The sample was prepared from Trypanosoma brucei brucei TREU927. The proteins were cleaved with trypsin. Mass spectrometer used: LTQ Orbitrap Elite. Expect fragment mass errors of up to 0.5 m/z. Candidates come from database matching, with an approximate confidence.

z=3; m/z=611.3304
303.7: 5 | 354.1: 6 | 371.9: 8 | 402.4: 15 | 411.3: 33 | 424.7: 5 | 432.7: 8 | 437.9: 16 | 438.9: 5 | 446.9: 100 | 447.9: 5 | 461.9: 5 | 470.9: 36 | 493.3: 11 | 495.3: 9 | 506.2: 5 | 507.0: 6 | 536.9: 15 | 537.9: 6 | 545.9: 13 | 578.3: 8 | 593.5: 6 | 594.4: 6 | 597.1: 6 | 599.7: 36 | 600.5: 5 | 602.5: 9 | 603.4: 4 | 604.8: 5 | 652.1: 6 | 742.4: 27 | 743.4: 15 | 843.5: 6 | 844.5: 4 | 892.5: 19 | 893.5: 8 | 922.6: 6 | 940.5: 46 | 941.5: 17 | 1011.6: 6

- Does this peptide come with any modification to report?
  None.

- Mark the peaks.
  742.4 y6; 371.9 y6^2; 843.5 y7; 940.5 y8; 470.9 y8^2; 1011.6 y9; 506.2 y9^2; 493.3 b4; 303.7 b5^2; 411.3 b7^2; 892.5 b8; 446.9 b8^2; 495.3 b9^2; 545.9 b10^2; 594.4 b11^2; 652.1 b12^2; 922.6 y8-H2O; 461.9 y8-H2O^2; 402.4 b7-H2O^2; 437.9 b8-H2O^2; 536.9 b10-H2O^2; 743.4 y6 isotope; 893.5 b8 isotope; 941.5 y8 isotope

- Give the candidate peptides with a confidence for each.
  1. RAQHLTNAPTPDELLR: 99%

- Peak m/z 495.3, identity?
  The signal at m/z 495.3 corresponds to b9^2, namely the first 9 residues (RAQHLTNAP), charge 2+.

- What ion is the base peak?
  The ion b8^2 accounts for m/z 446.9: the first 8 residues (RAQHLTNA), charge 2+.

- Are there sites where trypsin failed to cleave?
  Missed cleavages: 1; C-terminal to R1.

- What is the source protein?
  Tetratricopeptide repeat (Tb06.4F7.470, Q585Z1), residues 341 to 356.